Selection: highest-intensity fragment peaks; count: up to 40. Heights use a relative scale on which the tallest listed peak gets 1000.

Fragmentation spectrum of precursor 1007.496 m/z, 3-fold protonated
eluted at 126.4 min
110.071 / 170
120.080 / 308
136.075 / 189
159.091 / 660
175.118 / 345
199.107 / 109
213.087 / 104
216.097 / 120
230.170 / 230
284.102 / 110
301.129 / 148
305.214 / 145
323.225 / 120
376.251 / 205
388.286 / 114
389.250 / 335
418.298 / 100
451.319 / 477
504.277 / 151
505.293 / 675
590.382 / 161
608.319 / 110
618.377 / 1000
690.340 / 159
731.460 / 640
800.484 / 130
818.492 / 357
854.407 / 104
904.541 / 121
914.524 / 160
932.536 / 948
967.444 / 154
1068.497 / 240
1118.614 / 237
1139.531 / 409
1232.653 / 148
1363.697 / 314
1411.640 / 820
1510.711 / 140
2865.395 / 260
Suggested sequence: (+304.21)-AEILSNWNMFVGSQATNYGEDLTR
Certainty: 99%
Lower-ranked matches: none close
Elemental formula: C126[13C]7H203N33[15N]2O43S
Bonds covered: 18 of 23
Stretches of unproven order: G12-Q14, N17-Y18, G19-E20, L22-T23
Fragment matches: Imm-F 120.080, Imm-Y 136.075, Imm-W 159.091, y1 175.118, int SQ 216.097, int NW 301.129, cleaved tag 305.214, b1 376.251, y3 389.250, y4 504.277, b2 505.293, a3 590.382, b3 618.377, y6 690.340, b4 731.460, b5-H2O 800.484, b5 818.492, a6 904.541, b6-H2O 914.524, b6 932.536, y8 967.444, y9 1068.497, b7 1118.614, y10 1139.531, b8 1232.653, b9 1363.697, y13 1411.640, y14 1510.711

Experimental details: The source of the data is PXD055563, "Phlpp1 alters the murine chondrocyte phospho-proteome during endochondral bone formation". The sample is from Mus musculus. The sample: material: chondrocytes; extract: total protein (unenriched); fraction: 02. Protease: trypsin. The data come from Orbitrap Fusion Lumos.